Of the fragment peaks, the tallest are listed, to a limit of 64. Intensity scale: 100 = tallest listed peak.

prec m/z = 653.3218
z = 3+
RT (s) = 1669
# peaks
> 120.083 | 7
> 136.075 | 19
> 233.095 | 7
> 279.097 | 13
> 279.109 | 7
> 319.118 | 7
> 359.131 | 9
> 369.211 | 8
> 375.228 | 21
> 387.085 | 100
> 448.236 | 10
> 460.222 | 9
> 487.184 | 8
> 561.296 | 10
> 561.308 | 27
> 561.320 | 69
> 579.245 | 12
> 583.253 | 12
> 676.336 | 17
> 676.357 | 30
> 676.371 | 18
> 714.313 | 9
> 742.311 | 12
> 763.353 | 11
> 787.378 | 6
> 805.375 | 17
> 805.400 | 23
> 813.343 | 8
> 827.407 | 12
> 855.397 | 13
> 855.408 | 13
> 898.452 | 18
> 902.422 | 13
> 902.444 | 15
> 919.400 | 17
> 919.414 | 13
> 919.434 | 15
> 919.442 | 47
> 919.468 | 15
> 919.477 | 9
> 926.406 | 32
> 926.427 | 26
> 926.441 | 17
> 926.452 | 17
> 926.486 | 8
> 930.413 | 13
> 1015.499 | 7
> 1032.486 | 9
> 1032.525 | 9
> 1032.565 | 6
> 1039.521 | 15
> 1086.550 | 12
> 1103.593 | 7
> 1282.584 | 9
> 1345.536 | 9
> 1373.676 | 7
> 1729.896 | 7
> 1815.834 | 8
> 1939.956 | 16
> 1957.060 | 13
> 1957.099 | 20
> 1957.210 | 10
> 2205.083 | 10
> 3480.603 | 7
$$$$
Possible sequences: {"YDGKDYIALNEDLRSW": 0.50, "YDGKDYLALNEDLRSW": 0.50}
Observed mass: 1956.944 Da
Annotated peaks, taking the likeliest candidate: 136.08 [imm(Y)]; 279.10 [b2]; 448.24 [y3]; 460.22 [y7(2+)]; 561.32 [y4]; 579.25 [b5]; 676.34 [y5]; 714.31 [a6]; 742.31 [b6]; 787.38 [y6-H2O]; 805.38 [y6]; 827.41 [a7]; 855.40 [b7]; 902.42 [y7-NH3]; 919.43 [y7]; 926.43 [b8]; 1015.50 [y8-NH3]; 1032.53 [y8]; 1039.52 [b9]; 1086.55 [y9-NH3]; 1282.58 [b11]

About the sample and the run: Sample source (organism): Homo sapiens. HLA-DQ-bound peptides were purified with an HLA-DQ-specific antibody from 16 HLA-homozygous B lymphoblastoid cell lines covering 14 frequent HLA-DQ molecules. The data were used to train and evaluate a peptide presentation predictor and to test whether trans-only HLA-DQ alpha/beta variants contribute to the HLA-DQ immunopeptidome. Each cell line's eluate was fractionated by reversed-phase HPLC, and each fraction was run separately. Sample conditions: run type: fraction series; strain: IHW09023; material: HLA-homozygous B lymphoblastoid cells; medium: RPMI with 15% fetal bovine serum and sodium pyruvate; extract: HLA-DQ-bound peptides (SPVL3 antibody affinity eluate); fraction: RP-HPLC fraction 24. Data were acquired on peptides that had not been treated with a protease. The instrument in this experiment was TripleTOF 5600.